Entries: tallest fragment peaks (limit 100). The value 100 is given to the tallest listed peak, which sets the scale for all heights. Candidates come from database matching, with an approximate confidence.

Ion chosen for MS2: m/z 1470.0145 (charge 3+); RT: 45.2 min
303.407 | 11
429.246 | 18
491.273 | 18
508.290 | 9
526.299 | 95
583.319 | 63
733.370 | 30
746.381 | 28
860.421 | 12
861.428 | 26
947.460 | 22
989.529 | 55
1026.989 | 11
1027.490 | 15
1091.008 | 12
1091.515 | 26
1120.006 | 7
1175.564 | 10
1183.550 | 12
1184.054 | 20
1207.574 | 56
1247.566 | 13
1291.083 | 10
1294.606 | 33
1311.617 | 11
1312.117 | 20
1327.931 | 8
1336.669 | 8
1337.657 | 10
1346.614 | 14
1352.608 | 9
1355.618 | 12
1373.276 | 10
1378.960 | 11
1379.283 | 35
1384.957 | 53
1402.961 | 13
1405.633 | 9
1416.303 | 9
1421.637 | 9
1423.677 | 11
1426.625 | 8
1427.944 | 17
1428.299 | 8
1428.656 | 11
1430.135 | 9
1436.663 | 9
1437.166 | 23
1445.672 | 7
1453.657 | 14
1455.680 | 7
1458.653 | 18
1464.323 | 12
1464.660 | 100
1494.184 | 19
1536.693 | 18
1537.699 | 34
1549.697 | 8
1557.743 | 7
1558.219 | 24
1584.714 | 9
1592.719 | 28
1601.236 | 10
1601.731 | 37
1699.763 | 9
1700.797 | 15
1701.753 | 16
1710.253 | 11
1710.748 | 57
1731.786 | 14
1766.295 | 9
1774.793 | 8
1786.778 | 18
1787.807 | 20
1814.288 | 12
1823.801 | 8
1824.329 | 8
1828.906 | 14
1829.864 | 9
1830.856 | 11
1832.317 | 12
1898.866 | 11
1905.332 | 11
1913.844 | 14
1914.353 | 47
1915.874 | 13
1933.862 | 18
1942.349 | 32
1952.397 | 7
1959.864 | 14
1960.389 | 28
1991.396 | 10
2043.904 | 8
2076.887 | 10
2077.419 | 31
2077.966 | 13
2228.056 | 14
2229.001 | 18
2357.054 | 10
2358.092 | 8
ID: KQPHGGQQKPSYGSGYQSHQGQQQSYNQSPYSNYGPPQGK
Confidence in the match: almost certain, 99%
Modified residues: none; Monoisotopic mass: 4407.0078 Da; Share of listed intensity explained: 53%; Backbone bonds with an ion: 24 of 39; Observed mass: 4407.022 Da
Ions assigned:
429.246	y4
491.273	b4
526.299	y5
583.319	y6
733.370	b7
746.381	y7
860.421	y8
861.428	b8
947.460	y9
989.529	b9
1026.989	b19^2
1027.490	b19^2 isotope
1091.008	b20^2
1091.515	b20^2 isotope
1183.550	b22^2
1184.054	b22^2 isotope
1207.574	y11
1247.566	b23^2
1294.606	y12
1311.617	b24^2
1312.117	b24^2 isotope
1336.669	b12
1346.614	b25-NH3^2
1405.633	y13-NH3
1436.663	b26^2
1437.166	b26^2 isotope
1464.323	precursor-NH3^3
1464.660	y26^2
1536.693	y14
1592.719	b29-NH3^2
1601.236	b29^2
1601.731	b29^2 isotope
1699.763	y15
1700.797	b16
1701.753	y31-NH3^2
1710.253	y31^2
1766.295	b32-NH3^2
1774.793	b32^2
1786.778	y16
1828.906	b17
1898.866	b18-NH3
1915.874	b18

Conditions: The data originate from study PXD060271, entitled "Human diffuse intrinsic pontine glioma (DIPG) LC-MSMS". Sample species: Homo sapiens. The study examines how H3.3K27M oncohistones drive CREB5/ID1 expression to sustain stem-like states in diffuse intrinsic pontine glioma (DIPG) cells, and how CREB5 works with the chromatin remodeler BRG1. This dataset is an anti-Flag immunoprecipitation mass spectrometry experiment in DIPG cells, comparing a Flag-tagged bait with an empty vector control. Proteins were subjected to digestion with trypsin. Which instrument and fragmentation? Q Exactive HF and HCD.